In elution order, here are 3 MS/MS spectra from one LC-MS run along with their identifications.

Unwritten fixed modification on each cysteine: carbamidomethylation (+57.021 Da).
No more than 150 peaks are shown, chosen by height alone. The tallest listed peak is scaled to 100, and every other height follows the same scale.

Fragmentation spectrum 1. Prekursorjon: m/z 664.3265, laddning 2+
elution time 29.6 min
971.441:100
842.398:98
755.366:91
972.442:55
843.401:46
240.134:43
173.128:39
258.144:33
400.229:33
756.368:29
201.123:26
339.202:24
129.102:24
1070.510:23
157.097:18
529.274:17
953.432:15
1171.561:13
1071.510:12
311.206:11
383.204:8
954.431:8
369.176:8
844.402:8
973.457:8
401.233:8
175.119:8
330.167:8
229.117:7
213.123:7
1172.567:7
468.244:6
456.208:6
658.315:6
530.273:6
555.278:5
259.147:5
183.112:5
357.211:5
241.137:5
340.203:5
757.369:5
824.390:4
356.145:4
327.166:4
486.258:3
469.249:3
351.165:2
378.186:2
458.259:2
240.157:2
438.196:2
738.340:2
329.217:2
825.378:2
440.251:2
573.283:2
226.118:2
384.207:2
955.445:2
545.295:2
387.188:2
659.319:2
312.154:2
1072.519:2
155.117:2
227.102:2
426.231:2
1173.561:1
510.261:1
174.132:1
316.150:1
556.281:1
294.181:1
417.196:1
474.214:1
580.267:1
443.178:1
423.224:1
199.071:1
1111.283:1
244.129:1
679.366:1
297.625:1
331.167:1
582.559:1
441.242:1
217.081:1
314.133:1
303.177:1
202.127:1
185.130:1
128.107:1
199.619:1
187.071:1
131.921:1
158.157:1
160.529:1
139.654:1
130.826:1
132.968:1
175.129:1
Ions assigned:
m/z 175.119: y1
m/z 303.177: y2
m/z 400.229: y3
m/z 529.274: y4
m/z 658.315: y5
m/z 755.366: y6
m/z 378.186: y6²⁺
m/z 842.398: y7
m/z 971.441: y8
m/z 1070.510: y9
m/z 1171.561: y10
m/z 157.097: b2
m/z 258.144: b3
m/z 357.211: b4
m/z 486.258: b5
m/z 573.283: b6
m/z 383.204: y3-NH3
m/z 738.340: y6-NH3
m/z 824.390: y7-H2O
m/z 825.378: y7-NH3
m/z 953.432: y8-H2O
m/z 240.134: b3-H2O
m/z 339.202: b4-H2O
m/z 468.244: b5-H2O
m/z 555.278: b6-H2O
m/z 129.102: a2
m/z 329.217: a4
m/z 458.259: a5
m/z 545.295: a6
m/z 173.128: internal-VT-CO
m/z 183.112: internal-VT-H2O
m/z 199.071: internal-ES-H2O
m/z 201.123: internal-VT
m/z 217.081: internal-ES
m/z 226.118: internal-PQ
m/z 227.102: internal-PE
m/z 229.117: internal-VE
m/z 312.154: internal-TVE-H2O
m/z 314.133: internal-ESP
m/z 316.150: internal-VES
m/z 330.167: internal-TVE
m/z 356.145: internal-PEE
m/z 417.196: internal-TVES
m/z 443.178: internal-ESPE
m/z 174.132: internal-VT-CO isotope
m/z 202.127: internal-VT isotope
m/z 241.137: b3-H2O isotope
m/z 259.147: b3 isotope
m/z 331.167: internal-TVE isotope
m/z 340.203: b4-H2O isotope
m/z 384.207: y3-NH3 isotope
m/z 401.233: y3 isotope
m/z 469.249: b5-H2O isotope
m/z 530.273: y4 isotope
m/z 556.281: b6-H2O isotope
m/z 659.319: y5 isotope
m/z 756.368: y6 isotope
m/z 757.369: y6 2nd isotope
m/z 843.401: y7 isotope
m/z 844.402: y7 2nd isotope
m/z 954.431: y8-H2O isotope
m/z 972.442: y8 isotope
m/z 1071.510: y9 isotope
m/z 1072.519: y9 2nd isotope
m/z 1172.567: y10 isotope
m/z 1173.561: y10 2nd isotope
Call: GVTVESPEEPQR
Estimated confidence: firm

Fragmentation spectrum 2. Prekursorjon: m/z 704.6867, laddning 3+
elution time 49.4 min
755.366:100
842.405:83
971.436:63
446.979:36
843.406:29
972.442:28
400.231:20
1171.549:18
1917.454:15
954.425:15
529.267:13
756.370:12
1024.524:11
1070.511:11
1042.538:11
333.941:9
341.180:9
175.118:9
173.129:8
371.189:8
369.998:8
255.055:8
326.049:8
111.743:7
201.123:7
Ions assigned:
m/z 175.118: y1
m/z 400.231: y3
m/z 529.267: y4
m/z 755.366: y6
m/z 842.405: y7
m/z 971.436: y8
m/z 1070.511: y9
m/z 1171.549: y10
m/z 371.189: b3
m/z 1042.538: b10
m/z 954.425: y8-NH3
m/z 1024.524: b10-H2O
m/z 173.129: internal-VT-CO
m/z 201.123: internal-VT
m/z 756.370: y6 isotope
m/z 843.406: y7 isotope
m/z 972.442: y8 isotope
Call: QELAELTGVTVESPEEPQR
Estimated confidence: firm

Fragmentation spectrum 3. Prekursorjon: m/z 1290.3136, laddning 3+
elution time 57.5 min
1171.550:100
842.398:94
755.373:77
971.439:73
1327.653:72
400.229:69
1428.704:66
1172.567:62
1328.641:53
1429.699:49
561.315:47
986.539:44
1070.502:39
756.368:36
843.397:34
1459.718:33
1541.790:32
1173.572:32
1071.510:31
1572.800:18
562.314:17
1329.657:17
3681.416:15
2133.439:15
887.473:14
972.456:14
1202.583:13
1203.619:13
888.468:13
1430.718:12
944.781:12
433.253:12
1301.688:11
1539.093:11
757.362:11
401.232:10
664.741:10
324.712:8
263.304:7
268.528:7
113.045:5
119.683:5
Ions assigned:
m/z 400.229: y3
m/z 755.373: y6
m/z 842.398: y7
m/z 971.439: y8
m/z 1070.502: y9
m/z 1171.550: y10
m/z 1327.653: y12
m/z 1428.704: y13
m/z 1541.790: y14
m/z 433.253: b3
m/z 561.315: b4
m/z 887.473: b7
m/z 986.539: b8
m/z 1459.718: b12
m/z 1572.800: b13
m/z 401.232: y3 isotope
m/z 562.314: b4 isotope
m/z 843.397: y7 isotope
m/z 1071.510: y9 isotope
m/z 1429.699: y13 isotope
Call: RYLQPTQVSEQEIQGQELAELTGVTVESPEEPQR
Estimated confidence: good

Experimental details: The specimen is from Homo sapiens. How were the ions fragmented? By HCD.